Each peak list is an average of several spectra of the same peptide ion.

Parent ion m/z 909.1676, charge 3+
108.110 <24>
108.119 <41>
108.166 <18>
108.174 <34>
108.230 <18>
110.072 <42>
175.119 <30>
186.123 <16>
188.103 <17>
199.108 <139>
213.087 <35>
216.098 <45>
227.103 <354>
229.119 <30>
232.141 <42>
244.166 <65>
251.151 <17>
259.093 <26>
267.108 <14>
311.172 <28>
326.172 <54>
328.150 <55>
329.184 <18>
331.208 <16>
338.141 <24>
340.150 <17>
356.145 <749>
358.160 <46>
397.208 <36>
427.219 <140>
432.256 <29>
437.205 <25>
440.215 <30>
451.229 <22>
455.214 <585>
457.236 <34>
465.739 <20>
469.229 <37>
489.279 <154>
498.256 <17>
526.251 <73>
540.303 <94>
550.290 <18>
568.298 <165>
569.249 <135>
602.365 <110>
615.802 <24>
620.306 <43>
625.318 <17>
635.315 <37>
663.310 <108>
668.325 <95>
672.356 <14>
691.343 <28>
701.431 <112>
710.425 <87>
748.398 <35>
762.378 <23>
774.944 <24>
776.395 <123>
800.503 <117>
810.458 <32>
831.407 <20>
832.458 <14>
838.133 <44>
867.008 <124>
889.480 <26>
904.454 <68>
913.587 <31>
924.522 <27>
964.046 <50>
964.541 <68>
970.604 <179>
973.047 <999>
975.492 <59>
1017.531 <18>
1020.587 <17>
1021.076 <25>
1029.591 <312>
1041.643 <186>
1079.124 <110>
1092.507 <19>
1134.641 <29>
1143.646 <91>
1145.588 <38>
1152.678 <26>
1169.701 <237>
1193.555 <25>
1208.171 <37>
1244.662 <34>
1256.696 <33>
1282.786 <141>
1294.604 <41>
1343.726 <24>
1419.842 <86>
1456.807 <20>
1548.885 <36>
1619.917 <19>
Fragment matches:
- y1, 175.119
- y2, 232.141
- y3, 331.208
- y4, 432.256
- y5, 489.279
- y6, 602.365
- y7, 701.431
- y8, 800.503
- y9, 913.587
- y10, 970.604
- y11, 1041.643
- y12, 1169.701
- y13, 1282.786
- y14, 1419.842
- y14^2+, 710.425
- y15, 1548.885
- y15^2+, 774.944
- y16, 1619.917
- y17^2+, 867.008
- y18^2+, 924.522
- y19^2+, 973.047
- y20^2+, 1029.591
- y21^2+, 1079.124
- y22^2+, 1143.646
- y23^2+, 1208.171
- y24^2+, 1256.696
- y24^3+, 838.133
- b3, 311.172
- b4, 440.215
- b6, 668.325
- y12-NH3, 1152.678
- y19-H2O^2+, 964.046
- y19-NH3^2+, 964.541
- y20-H2O^2+, 1020.587
- y20-NH3^2+, 1021.076
- y22-H2O^2+, 1134.641
- a2, 186.123
- int. PE-CO, 199.108
- int. PD, 213.087
- int. PE, 227.103
- int. EV, 229.119
- int. HL, 251.151
- int. EE, 259.093
- int. EH, 267.108
- int. IPD, 326.172
- int. AEH, 338.141
- int. EEV-H2O, 340.150
- int. PEE, 356.145
- int. EEV, 358.160
- int. PDLA, 397.208
- int. LAEH, 451.229
- int. PEEV, 455.214
- int. LPEE, 469.229
- int. PDLAE, 526.251
- int. PEEVI, 568.298
- int. PDLAEH, 663.310
- H immonium, 110.072
Proposed peptide: (+43.01)-GLPEEVIPDLAEHLQAGIVVLGTVGR [secure]
Elemental formula: C121H201N33O38
Calculated monoisotopic mass: 2724.4810 Da
Explained intensity: 80%
Cleavages seen: 24 of 25
Protein's organism: Escherichia coli
Stretches of unproven order: G1-L2

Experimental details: The analysed material came from Escherichia coli. The fragmentation method was HCD.